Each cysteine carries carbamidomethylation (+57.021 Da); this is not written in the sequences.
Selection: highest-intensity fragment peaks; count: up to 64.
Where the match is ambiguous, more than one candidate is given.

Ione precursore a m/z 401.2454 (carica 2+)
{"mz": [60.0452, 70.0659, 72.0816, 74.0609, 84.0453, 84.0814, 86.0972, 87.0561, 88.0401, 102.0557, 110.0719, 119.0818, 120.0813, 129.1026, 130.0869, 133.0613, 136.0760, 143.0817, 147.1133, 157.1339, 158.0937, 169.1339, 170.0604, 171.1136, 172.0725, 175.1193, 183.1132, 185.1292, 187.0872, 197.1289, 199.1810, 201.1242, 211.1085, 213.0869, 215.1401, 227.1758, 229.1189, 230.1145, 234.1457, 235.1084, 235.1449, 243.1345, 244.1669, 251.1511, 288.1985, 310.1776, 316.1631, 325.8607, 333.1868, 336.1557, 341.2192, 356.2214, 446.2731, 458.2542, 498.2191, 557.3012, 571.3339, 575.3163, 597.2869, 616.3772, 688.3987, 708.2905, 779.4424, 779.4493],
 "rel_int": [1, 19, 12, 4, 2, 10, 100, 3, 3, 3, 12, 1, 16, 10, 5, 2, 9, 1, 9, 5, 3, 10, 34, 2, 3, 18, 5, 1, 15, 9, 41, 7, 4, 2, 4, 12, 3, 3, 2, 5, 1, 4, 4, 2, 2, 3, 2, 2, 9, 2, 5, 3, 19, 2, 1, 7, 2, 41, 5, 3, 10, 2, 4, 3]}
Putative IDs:
#1 LLELGTR, 80%
Interpreted peaks: 74.0609 [imm T]; 84.0453 [imm E-H2O]; 86.0972 [imm L/I]; 102.0557 [imm E]; 158.0937 [y1-NH3]; 171.1136 [internal LG]; 175.1193 [y1]; 199.1810 [a2]; 215.1401 [internal LE-CO]; 227.1758 [b2]; 243.1345 [internal LE]; 316.1631 [y3-NH3]; 333.1868 [y3]; 356.2214 [b3]; 446.2731 [y4]; 557.3012 [y5-H2O]; 575.3163 [y5]; 688.3987 [y6]

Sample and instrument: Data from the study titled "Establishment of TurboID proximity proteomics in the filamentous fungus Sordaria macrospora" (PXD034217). Material from Sordaria macrospora was analysed. The sample: material: mycelium; medium: Sordaria Westergaard's medium with 50 nM biotin and 40 mg/L arginine; time: 4 days growth; treatment: biotin boost 10 µM, 30 min; extract: biotin affinity purification (Strep-Tactin). The protease here was trypsin. The mass spectrometer used for acquisition was Q Exactive HF. The software merged each recognised isotope cluster into one peak at charge 1.